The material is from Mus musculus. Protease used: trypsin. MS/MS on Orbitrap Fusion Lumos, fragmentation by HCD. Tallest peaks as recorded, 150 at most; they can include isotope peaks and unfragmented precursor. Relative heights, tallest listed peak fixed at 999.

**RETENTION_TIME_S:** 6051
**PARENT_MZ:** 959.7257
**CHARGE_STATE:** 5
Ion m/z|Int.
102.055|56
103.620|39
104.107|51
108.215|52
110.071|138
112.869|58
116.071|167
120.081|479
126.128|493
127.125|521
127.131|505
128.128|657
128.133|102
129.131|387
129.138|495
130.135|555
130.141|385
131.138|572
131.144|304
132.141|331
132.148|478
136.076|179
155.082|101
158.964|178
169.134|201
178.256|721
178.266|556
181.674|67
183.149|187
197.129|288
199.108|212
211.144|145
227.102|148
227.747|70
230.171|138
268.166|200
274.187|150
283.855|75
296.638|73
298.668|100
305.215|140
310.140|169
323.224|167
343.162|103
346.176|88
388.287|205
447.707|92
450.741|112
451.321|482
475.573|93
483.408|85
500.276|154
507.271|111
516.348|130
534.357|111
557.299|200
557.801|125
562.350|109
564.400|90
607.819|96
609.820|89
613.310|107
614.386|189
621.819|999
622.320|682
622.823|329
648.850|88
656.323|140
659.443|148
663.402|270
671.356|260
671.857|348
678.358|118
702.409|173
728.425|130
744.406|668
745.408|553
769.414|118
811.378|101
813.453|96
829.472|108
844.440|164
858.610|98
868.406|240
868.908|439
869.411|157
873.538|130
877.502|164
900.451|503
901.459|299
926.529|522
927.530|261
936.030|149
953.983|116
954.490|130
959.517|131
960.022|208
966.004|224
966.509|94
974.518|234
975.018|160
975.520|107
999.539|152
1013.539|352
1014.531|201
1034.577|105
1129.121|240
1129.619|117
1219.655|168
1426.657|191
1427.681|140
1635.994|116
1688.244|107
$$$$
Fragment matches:
  451.321 y1 +K[+304.2071]
  614.386 y2 +Y
  728.425 y3 +N
  829.472 y4 +T
  926.529 y5 +P
  671.356 y15^3
  211.144 b2 +LP
  268.166 b3 +G
  769.414 b8
  900.451 b9 +M
  1013.539 b10 +I
  183.149 a2
  343.162 int(AGVD)
  663.402 int(TK[+304.2071]E)
  102.055 imm E
  110.071 imm H
  120.081 imm F
  136.076 imm Y
  305.215 cleaved tag
  126.128 tag reporter
  127.125 tag reporter
  127.131 tag reporter
  128.128 tag reporter
  128.133 tag reporter
  129.131 tag reporter
  129.138 tag reporter
  130.135 tag reporter
  130.141 tag reporter
  131.138 tag reporter
  131.144 tag reporter
  132.141 tag reporter
  132.148 tag reporter
  901.459 b9 13C
  927.530 y5 13C
Potential peptides:
  LPGISETAMIFAGVDVTK[+304.2071]EPIPVLPTVHYNM[+15.9949]GGIPTNYK[+304.2071] (60%)
  LPGISETAMIFAGVDVTK[+304.2071]EPIPVLPTVH[+15.9949]YNMGGIPTNYK[+304.2071] (10%)
  LPGISETAMIFAGVDVTK[+304.2071]EPIPVLP[+15.9949]TVHYNMGGIPTNYK[+304.2071] (5%)
  LPGISETAMIFAGVDVTK[+304.2071]EP[+15.9949]IPVLPTVHYNMGGIPTNYK[+304.2071] (5%)
Same sequence; the site is what is uncertain.
Protein match: Succinate dehydrogenase [ubiquinone] flavoprotein subunit, mitochondrial (Sdha, Q8K2B3); Position in protein: 380-418; Protein's organism: Mus musculus